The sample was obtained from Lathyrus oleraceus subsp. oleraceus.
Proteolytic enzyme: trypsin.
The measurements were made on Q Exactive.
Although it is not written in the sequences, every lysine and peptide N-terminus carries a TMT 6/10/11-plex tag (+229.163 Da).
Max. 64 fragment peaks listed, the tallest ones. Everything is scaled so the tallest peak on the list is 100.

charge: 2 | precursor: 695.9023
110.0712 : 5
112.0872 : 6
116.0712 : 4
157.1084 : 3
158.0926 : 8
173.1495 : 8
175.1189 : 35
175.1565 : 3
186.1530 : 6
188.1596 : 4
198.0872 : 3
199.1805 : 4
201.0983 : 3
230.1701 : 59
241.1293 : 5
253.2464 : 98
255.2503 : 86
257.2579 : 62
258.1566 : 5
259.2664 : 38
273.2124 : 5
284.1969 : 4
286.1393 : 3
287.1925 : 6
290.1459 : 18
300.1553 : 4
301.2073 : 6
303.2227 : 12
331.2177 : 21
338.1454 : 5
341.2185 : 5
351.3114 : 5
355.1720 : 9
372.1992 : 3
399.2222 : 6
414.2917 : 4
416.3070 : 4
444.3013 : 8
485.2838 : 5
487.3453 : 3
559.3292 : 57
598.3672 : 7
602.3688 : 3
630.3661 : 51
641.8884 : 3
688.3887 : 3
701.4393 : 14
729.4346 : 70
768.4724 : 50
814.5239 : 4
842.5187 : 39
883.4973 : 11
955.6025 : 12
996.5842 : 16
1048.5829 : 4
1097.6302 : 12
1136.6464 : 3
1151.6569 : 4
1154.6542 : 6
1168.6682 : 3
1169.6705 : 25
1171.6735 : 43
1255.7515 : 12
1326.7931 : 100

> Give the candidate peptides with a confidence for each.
{"TLDAVLLNM(ox)R": "firm, 99%"}

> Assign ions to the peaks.
112.0872 (immonium R-NH3), 157.1084 (y1-H2O), 158.0926 (y1-NH3), 175.1189 (y1), 230.1701 (whole tag), 258.1566 (y2-CH4SO), 284.1969 (internal AVL), 286.1393 (internal DAV), 300.1553 (internal LDA), 303.2227 (a1), 331.2177 (b1), 341.2185 (internal LLN), 372.1992 (y3-CH4SO), 399.2222 (internal LDAV), 416.3070 (a2), 444.3013 (b2), 485.2838 (y4-CH4SO), 559.3292 (b3), 598.3672 (y5-CH4SO), 602.3688 (a4), 630.3661 (b4), 701.4393 (a5), 729.4346 (b5), 768.4724 (y7-CH4SO), 814.5239 (a6), 842.5187 (b6), 883.4973 (y8-CH4SO), 955.6025 (b7), 996.5842 (y9-CH4SO)

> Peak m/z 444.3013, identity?
What appears at m/z 444.3013 is b2, namely the first 2 residues (TL), charge 1+.

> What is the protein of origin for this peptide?
Enoyl reductase (ER) domain-containing protein (KIW84_046204, A0A9D4XML2, Pisum sativum), residues 236 to 245; number of other genes with the same peptide: 4.

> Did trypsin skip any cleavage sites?
It has none.

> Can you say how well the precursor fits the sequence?
The calculated m/z comes out at 695.8999, for an error of +3.4 ppm.